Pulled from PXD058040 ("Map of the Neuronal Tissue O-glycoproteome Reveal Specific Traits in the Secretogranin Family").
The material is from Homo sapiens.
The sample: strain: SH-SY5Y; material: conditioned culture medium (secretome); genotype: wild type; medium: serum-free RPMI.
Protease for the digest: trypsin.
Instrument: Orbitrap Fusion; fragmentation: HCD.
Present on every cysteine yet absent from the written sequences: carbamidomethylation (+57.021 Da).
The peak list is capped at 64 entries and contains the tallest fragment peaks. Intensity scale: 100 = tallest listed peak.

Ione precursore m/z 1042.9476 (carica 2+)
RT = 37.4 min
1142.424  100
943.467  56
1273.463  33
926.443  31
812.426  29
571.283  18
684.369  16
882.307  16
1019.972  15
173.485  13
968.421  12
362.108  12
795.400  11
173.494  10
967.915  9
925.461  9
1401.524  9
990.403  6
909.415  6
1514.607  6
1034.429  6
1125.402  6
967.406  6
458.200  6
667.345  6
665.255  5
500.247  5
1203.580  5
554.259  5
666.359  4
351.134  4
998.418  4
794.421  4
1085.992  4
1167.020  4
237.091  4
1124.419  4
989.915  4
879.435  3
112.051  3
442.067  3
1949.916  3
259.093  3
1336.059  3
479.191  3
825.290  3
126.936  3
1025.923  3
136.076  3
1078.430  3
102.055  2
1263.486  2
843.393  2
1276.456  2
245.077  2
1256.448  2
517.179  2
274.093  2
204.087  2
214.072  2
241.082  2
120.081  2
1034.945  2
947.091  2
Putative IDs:
* NTQNLLQMPYGCGEQNM[Oxidation]A, 99%
Modifications: oxidation on M17
Chemical formula: C84H133N25O31S3
Error: +2.2 ppm
Intensity explained: 71%
Cleavages seen: 11 of 17
Source protein: Alpha-2-macroglobulin (A2M, Q7SIH1)
Organism: Bos taurus
Measured neutral mass: 2083.881 Da
Cleavage: one end was not made by the enzyme
Residues the ladder does not order: N1-N4, P9-Y10, G13-E14, M17-A18
Peaks accounted for:
| m/z | ion |
|---|---|
| 1142.424 | y10 |
| 943.467 | b8 |
| 1273.463 | y11 |
| 926.443 | b8-NH3 |
| 812.426 | b7 |
| 571.283 | b5 |
| 684.369 | b6 |
| 882.307 | y8 |
| 795.400 | b7-NH3 |
| 925.461 | b8-H2O |
| 1401.524 | y12 |
| 1514.607 | y13 |
| 1034.429 | precursor-NH3(2+) |
| 1125.402 | y10-NH3 |
| 458.200 | b4 |
| 667.345 | b6-NH3 |
| 665.255 | y6 |
| 1203.580 | b10 |
| 554.259 | b5-NH3 |
| 666.359 | b6-H2O |
| 351.134 | y3 |
| 794.421 | b7-H2O |
| 237.091 | y2 |
| 1124.419 | y10-H2O |
| 479.191 | y4 |
| 825.290 | y7 |
| 136.076 | Y immonium |
| 1078.430 | y10-CH4SO |
| 102.055 | E immonium |
| 1256.448 | y11-NH3 |